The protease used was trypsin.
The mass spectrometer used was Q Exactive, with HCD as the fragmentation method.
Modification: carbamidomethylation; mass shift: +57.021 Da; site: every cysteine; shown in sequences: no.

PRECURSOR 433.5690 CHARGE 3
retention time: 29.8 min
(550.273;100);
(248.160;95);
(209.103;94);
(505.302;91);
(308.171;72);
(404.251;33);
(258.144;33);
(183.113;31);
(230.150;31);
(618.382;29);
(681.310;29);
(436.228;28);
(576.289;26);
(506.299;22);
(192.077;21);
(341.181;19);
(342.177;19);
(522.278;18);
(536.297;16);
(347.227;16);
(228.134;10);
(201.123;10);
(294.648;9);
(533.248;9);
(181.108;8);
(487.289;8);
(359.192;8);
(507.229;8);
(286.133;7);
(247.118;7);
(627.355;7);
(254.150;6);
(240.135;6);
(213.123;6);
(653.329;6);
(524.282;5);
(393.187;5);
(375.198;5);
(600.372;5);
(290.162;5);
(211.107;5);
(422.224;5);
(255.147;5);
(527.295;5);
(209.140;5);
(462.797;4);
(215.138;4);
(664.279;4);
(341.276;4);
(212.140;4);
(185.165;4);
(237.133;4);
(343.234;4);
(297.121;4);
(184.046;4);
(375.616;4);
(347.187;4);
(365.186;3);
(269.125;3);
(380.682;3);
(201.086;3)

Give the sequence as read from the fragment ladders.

The precursor, m/z 433.5690 with charge state 3+, has neutral mass 1297.685 Da.

y series, reading in from the C-terminus, initial value water plus a proton (19.018):
y2 248.160: +229.142 = a gap (could be K + T, in either order)
y3 347.227: +99.067 = V
y4 404.251: +57.024 = G
y5 505.302: +101.051 = T
y6 618.382: +113.080 = L/I
From the final y ion to the whole peptide (MH+): 680.31 = a gap (residues unknown)

Here is the b series, read from the N-terminus and starting from a proton (1.007):
b2 209.103: +208.096 = a gap (could be A + H, in either order)
b3 308.171: +99.068 = V
b4 436.228: +128.057 = Q
b5 550.273: +114.045 = N
b6 681.310: +131.037 = M

The steps fix (208.096 Da)VQNMLTGV(229.142 Da), where a mass stands for residues that they leave open. L is written for L/I.

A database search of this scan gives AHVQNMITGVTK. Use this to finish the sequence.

AH weighs 208.096, for the gap of 208.096.
TK weighs 229.143, for the gap of 229.142.
Its calculated mass is 1297.681 Da, and the precursor gives 1297.685.

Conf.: 99%
Labelled peaks:
181.11 a2
183.11 internal-VT-18
201.12 internal-VT
209.10 b2
209.14 internal-HV-28
215.14 internal-IT
228.13 internal-VQ
230.15 y2-18
237.13 internal-HV
240.14 internal-TGV-18
248.16 y2
258.14 internal-TGV
290.16 b3-18
308.17 b3
342.18 internal-VQN
347.23 y3
359.19 internal-TGVT
404.25 y4
436.23 b4
487.29 y5-18
505.30 y5
522.28 a5
533.25 b5-17
550.27 b5
600.37 y6-18
618.38 y6
664.28 b6-17
681.31 b6